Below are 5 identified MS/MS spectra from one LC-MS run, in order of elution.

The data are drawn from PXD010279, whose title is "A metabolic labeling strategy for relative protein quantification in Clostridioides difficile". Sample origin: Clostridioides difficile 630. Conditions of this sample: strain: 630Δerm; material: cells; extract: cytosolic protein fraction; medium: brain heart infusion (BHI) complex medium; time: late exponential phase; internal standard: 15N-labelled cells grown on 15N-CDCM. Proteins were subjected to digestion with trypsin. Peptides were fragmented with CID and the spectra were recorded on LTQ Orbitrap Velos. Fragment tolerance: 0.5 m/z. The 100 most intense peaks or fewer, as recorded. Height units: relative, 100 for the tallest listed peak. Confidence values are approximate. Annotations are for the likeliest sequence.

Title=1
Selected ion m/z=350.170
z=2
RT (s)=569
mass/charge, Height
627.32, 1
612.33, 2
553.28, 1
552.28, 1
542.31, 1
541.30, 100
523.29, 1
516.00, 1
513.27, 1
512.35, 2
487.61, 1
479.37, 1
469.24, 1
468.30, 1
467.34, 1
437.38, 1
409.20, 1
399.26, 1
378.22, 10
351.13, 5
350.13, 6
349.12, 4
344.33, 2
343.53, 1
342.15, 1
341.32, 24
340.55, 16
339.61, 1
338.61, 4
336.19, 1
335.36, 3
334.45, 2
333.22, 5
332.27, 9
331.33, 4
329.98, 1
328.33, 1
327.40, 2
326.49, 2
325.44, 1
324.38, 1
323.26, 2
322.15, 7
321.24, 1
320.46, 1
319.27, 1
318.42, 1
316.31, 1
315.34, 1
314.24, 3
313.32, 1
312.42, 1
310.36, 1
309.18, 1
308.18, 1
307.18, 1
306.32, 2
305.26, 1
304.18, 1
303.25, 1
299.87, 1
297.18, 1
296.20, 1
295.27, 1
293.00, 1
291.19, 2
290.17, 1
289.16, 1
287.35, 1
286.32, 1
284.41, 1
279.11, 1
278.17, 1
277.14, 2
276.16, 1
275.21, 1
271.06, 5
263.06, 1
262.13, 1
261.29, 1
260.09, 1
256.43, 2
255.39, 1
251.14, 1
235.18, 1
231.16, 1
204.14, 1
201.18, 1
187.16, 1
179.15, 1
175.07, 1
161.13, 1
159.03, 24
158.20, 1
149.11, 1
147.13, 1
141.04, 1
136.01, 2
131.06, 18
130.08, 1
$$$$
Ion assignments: 378.22 is y4, 541.30 is y5, 271.06 is y5++, 159.03 is b2, 322.15 is b3, 131.06 is a2, 341.32 is parent-H2O++, 542.31 is y5 isotope
Sequence: SAYSSGK
How sure: 95%

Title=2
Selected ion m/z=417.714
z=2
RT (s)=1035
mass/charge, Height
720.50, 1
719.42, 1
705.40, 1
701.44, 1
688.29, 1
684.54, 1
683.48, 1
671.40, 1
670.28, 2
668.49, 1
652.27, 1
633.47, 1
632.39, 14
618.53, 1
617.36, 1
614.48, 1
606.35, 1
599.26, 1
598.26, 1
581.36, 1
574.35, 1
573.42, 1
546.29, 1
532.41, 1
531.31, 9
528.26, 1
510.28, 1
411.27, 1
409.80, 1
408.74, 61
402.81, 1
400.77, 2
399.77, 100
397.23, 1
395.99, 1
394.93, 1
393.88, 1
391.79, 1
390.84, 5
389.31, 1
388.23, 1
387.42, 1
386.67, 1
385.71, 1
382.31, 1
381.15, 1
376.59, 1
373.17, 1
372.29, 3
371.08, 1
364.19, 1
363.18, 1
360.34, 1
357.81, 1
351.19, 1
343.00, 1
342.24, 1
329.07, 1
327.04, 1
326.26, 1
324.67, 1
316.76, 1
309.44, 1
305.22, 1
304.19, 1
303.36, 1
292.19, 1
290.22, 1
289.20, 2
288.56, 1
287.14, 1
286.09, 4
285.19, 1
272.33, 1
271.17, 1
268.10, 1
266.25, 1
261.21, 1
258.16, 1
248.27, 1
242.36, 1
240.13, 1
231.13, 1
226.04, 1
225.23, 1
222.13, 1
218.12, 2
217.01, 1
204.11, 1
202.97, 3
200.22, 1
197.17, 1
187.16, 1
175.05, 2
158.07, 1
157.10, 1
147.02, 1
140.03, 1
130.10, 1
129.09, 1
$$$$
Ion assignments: 289.20 is y3, 531.31 is y5, 632.39 is y6, 202.97 is b2, 286.09 is b3-H2O, 175.05 is a2, 408.74 is parent-H2O++, 532.41 is y5 isotope, 633.47 is y6 isotope
Sequence: N[Deamidated]STIEAAK
How sure: 98%

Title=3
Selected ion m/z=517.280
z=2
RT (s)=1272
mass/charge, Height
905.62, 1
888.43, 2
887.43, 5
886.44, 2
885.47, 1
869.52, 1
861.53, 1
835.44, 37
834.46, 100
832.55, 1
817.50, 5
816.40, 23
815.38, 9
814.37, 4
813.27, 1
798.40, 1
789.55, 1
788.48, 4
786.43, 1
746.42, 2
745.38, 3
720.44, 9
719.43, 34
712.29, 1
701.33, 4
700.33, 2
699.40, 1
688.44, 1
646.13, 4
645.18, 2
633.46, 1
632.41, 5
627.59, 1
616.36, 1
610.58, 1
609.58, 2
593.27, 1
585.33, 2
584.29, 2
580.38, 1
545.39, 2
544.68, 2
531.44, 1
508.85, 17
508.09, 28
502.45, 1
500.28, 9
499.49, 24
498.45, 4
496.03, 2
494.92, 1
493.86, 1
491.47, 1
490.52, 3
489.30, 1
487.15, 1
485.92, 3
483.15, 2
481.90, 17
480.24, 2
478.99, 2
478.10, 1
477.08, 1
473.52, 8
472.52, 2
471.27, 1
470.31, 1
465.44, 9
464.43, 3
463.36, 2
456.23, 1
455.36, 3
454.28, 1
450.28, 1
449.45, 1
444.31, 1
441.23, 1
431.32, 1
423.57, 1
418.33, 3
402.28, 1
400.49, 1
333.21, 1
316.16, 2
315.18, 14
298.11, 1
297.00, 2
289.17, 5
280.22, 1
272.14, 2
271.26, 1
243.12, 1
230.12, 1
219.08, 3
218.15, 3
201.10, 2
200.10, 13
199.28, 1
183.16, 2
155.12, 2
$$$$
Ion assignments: 218.15 is y2, 289.17 is y3, 418.33 is y4, 632.41 is y6, 719.43 is y7, 834.46 is y8, 481.90 is y9++, 200.10 is b2, 315.18 is b3, 745.38 is b7, 816.40 is b8, 887.43 is b9, 701.33 is y7-H2O, 788.48 is a8, 508.09 is parent-H2O++, 633.46 is y6 isotope, 720.44 is y7 isotope, 835.44 is y8 isotope, 888.43 is b9 isotope
Sequence: AKN[Deamidated]STIEAAK
How sure: 99%

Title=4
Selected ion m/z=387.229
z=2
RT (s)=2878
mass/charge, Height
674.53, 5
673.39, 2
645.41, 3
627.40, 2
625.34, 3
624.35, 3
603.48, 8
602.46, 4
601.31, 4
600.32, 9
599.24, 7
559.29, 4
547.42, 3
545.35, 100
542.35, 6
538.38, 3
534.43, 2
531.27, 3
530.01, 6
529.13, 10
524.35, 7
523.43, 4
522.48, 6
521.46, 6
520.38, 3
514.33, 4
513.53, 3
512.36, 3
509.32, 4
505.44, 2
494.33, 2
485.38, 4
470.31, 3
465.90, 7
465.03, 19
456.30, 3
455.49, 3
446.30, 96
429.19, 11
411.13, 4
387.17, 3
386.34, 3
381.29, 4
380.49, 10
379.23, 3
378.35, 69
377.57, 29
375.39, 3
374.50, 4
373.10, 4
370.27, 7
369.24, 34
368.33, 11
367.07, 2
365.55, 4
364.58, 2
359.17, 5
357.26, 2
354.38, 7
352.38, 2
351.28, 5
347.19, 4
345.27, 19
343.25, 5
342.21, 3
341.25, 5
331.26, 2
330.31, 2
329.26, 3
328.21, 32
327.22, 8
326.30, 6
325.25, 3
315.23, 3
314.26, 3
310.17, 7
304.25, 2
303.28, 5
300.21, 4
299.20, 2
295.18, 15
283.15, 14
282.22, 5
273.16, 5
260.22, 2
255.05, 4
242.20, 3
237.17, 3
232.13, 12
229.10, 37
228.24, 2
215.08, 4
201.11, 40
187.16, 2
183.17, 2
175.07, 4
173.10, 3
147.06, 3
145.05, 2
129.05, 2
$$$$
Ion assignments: 175.07 is y1, 232.13 is y2, 345.27 is y3, 446.30 is y4, 545.35 is y5, 229.10 is b2, 328.21 is b3, 429.19 is b4, 542.35 is b5, 599.24 is b6, 310.17 is b3-H2O, 524.35 is b5-H2O, 201.11 is a2, 300.21 is a3, 378.35 is parent-H2O++
Sequence: N[Deamidated]LVTLGR
How sure: 98%

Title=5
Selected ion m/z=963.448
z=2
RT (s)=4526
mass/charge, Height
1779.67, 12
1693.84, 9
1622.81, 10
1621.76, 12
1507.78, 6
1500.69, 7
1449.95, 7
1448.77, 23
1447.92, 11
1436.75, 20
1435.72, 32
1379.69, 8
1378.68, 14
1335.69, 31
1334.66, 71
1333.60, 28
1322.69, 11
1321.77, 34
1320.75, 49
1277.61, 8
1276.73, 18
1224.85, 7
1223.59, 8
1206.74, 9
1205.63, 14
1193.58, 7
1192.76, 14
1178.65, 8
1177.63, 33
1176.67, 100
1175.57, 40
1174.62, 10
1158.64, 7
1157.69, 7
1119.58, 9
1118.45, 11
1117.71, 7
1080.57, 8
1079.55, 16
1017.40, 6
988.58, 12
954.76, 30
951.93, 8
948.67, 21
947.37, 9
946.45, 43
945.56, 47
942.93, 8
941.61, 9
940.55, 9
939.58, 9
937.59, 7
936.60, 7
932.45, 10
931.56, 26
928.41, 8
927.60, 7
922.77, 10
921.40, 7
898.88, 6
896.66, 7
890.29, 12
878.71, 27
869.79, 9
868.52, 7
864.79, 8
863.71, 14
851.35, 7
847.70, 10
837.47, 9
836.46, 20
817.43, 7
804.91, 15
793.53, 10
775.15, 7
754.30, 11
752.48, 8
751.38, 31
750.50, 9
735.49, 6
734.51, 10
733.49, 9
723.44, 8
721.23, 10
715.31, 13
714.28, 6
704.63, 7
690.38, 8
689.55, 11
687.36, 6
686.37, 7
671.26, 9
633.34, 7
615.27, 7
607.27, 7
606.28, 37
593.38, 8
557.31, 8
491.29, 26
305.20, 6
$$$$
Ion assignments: 305.20 is y3, 491.29 is y5, 606.28 is y6, 721.23 is y7, 1079.55 is y10, 1378.68 is y12, 1507.78 is y13, 754.30 is y13++, 804.91 is y14++, 878.71 is y15++, 734.51 is b6, 1205.63 is b10, 1320.75 is b11, 1435.72 is b12, 1621.76 is b14, 1174.62 is y11-H2O, 1175.57 is y11-NH3, 954.76 is parent-H2O++, 607.27 is y6 isotope, 1080.57 is y10 isotope, 1206.74 is b10 isotope, 1321.77 is b11 isotope, 1379.69 is y12 isotope, 1436.75 is b12 isotope, 1622.81 is b14 isotope
Sequence: AVFTEWLDSRN[Deamidated]DGEASK
How sure: 98%